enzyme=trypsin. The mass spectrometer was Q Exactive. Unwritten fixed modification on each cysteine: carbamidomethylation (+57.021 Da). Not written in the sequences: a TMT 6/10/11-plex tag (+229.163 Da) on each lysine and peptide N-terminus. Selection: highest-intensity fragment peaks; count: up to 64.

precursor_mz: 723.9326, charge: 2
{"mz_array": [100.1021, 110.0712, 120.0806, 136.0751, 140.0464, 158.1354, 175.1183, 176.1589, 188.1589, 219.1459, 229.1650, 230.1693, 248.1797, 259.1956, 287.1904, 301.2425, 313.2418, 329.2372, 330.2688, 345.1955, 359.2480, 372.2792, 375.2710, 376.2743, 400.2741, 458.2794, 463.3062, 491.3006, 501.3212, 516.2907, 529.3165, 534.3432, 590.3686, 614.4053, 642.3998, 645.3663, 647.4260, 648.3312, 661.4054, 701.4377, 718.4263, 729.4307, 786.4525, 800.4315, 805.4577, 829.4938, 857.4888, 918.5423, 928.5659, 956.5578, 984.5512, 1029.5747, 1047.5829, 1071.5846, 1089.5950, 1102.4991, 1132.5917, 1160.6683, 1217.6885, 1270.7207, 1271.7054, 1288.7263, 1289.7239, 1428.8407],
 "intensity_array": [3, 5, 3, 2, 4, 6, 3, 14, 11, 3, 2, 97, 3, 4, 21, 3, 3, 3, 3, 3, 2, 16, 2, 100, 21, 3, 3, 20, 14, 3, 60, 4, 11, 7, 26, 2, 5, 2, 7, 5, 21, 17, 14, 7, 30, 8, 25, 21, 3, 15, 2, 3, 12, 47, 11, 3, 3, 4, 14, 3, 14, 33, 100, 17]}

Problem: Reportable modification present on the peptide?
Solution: No modification to report.

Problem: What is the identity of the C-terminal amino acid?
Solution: K, lysine.

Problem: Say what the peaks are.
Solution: {"whole tag": 230.1693, "a1": 259.1956, "b1": 287.1904, "y1-NH3": 359.2480, "a2": 372.2792, "y1": 376.2743, "b2": 400.2741, "y2": 491.3006, "a3": 501.3212, "b3": 529.3165, "y3": 590.3686, "a4": 614.4053, "b4": 642.3998, "y4": 661.4054, "a5": 701.4377, "y5": 718.4263, "b5": 729.4307, "b6": 786.4525, "y6": 805.4577, "a7": 829.4938, "b7": 857.4888, "y7": 918.5423, "a8": 928.5659, "b8": 956.5578, "y8-H2O": 1029.5747, "y8": 1047.5829, "b9": 1071.5846, "y9": 1160.6683}

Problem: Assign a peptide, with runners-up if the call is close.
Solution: {"GLELSGAVDK": "99%"}

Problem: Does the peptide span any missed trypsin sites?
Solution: Count: 0.

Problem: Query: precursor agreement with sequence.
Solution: With a calculated m/z of 723.9320, the error comes to +0.8 ppm.

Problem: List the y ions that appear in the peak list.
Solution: y1, y2, y3, y4, y5, y6, y7, y8 and y9.

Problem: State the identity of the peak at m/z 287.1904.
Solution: The peak at m/z 287.1904 belongs to b1, i.e. the first residue (G), charge 1+.